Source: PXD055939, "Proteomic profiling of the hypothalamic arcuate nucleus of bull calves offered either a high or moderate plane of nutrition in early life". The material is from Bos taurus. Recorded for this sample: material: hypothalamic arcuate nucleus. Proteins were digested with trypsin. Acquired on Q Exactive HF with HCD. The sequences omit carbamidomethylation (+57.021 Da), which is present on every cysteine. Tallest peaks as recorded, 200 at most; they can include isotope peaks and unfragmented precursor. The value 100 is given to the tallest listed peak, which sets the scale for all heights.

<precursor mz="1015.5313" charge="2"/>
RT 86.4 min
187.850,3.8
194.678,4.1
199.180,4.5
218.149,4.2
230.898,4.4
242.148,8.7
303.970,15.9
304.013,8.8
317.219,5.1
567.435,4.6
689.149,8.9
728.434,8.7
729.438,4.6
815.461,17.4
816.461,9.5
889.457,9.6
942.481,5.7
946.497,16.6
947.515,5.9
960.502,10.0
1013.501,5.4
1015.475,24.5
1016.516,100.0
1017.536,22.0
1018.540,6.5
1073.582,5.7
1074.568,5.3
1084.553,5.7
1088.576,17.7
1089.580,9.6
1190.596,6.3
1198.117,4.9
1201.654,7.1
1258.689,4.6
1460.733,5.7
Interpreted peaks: 218.149 [y_2], 317.219 [y_3], 728.434 [y_8], 815.461 [y_9], 946.497 [y_10], 1017.536 [y_11], 1088.576 [y_12], 1201.654 [y_13], 242.148 [b_3], 942.481 [b_9], 1013.501 [b_10], 1084.553 [b_11], 729.438 [y_8 iso1], 816.461 [y_9 iso1], 1018.540 [y_11 iso1], 1089.580 [y_12 iso1]
Top hit: GAILSEEELAAMSPTAAAVAK
ID confidence: probable, 90%
Formula: C87H148N22O31S
Monoisotopic mass: 2029.0402 Da
Explained intensity: 39%
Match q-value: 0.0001
Source protein: Nucleoprotein TPR (TPR, A0AAA9T4R9)
Position in protein: 443-463
Order not fixed by the main ion series: G1-I3, L4-E8, P14-A18, A20-K21